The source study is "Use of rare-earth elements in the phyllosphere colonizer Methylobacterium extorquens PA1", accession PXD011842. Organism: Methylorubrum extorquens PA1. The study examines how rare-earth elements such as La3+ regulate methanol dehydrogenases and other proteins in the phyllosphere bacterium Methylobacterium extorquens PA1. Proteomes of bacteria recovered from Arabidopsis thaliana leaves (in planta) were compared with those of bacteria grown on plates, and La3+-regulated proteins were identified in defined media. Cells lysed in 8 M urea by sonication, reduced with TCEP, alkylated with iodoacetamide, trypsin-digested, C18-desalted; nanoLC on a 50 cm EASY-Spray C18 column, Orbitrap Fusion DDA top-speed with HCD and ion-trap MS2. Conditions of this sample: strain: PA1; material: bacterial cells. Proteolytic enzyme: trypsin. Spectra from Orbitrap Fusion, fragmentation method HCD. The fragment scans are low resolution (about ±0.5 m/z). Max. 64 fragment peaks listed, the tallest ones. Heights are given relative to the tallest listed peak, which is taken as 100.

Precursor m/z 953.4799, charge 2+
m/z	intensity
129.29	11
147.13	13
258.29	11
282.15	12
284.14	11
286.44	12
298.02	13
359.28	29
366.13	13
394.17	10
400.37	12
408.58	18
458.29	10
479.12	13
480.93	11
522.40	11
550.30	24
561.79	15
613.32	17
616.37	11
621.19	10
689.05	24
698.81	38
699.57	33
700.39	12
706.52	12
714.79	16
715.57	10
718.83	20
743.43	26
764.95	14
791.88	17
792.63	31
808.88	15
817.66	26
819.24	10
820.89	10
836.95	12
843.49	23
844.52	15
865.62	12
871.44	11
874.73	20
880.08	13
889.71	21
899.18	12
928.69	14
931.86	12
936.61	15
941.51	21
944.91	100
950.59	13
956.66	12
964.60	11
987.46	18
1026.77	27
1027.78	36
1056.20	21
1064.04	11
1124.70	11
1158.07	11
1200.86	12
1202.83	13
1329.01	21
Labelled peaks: 944.91 (prec-H2O++), 359.28 (b3), 550.30 (y6), 843.49 (b7), 844.52 (b7 isotope), 928.69 (a8), 147.13 (y1), 950.59 (y10), 479.12 (y5), 956.66 (b8), 706.52 (b6), 1200.86 (y12), 129.29 (a1 or y1-H2O), 522.40 (b4)
Match: RSDYAIHLGLTEAGMGSK, probability 99%
Elemental formula: C81H132N24O27S | Bonds covered: 8 of 17 | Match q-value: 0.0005 | Source protein: 4-hydroxy-3-methylbut-2-en-1-yl diphosphate synthase (flavodoxin) (ispG, A0A2N9AUL0) | Residues: 252-269